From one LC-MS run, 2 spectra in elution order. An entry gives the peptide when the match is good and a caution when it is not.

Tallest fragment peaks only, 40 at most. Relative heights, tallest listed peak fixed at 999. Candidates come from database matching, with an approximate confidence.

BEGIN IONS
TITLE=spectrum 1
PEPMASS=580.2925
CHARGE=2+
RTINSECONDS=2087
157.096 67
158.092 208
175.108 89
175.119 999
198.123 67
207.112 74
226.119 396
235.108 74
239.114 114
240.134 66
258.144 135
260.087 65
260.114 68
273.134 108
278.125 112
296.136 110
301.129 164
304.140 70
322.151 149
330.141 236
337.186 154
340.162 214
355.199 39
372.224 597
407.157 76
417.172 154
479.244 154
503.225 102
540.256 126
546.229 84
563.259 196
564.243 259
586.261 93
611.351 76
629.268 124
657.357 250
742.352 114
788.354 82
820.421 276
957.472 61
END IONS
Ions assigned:
a2	175.108
y2-NH3	258.144
b3-H2O	322.151
b3	340.162
y3-NH3	355.199
y3	372.224
y8++	479.244
b4	503.225
y6	657.357
b7	788.354
y7	820.421
y8	957.472
Proposed sequence: TTHYGS(+27.99)LPQK
Match confidence: outside chance
Other possibilities: none found
Neutral mass: 1158.570 Da

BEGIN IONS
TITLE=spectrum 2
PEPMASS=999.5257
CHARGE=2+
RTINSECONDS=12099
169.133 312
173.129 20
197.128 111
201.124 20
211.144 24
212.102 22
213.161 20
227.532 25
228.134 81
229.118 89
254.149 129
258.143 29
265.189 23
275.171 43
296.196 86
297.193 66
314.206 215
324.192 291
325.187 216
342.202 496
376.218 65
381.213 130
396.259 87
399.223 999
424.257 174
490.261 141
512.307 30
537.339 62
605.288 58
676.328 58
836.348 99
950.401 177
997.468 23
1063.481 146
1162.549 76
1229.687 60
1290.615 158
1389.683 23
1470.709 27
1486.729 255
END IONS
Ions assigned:
int(PV-CO)	169.133
int(PV)	197.128
a2	201.124
int(LP)	211.144
int(VI)	213.161
int(IN)	228.134
b2	229.118
int(PVG)	254.149
y3-NH3	258.143
y3	275.171
a3	314.206
b3-H2O	324.192
int(PVGA)	325.187
b3	342.202
y4	376.218
b4-H2O	381.213
b4	399.223
int(PVGAV)	424.257
y5	490.261
b5	512.307
int(PVGAVI)	537.339
y6	605.288
y7	676.328
y8	836.348
y9	950.401
y10	1063.481
y11	1162.549
y13	1290.615
y14	1389.683
y15	1486.729
Proposed sequence: (+27.99)-ISLGLPVGAVINC(+57.02)ADNTGAK
Match confidence: probable
Other possibilities: none found
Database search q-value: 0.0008
Source protein: Large ribosomal subunit protein uL14 (Rpl23, P62830)
Neutral mass: 1997.037 Da

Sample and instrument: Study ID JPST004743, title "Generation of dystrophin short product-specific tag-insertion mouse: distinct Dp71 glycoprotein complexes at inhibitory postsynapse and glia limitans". The sample comes from Mus musculus. Anti-HA immunoprecipitation of Dp71 complexes from adult mouse brain tissue; LC-MS/MS on a Q Exactive. Proteins were proteolysed with trypsin. Note that the data were acquired on Q Exactive with HCD fragmentation.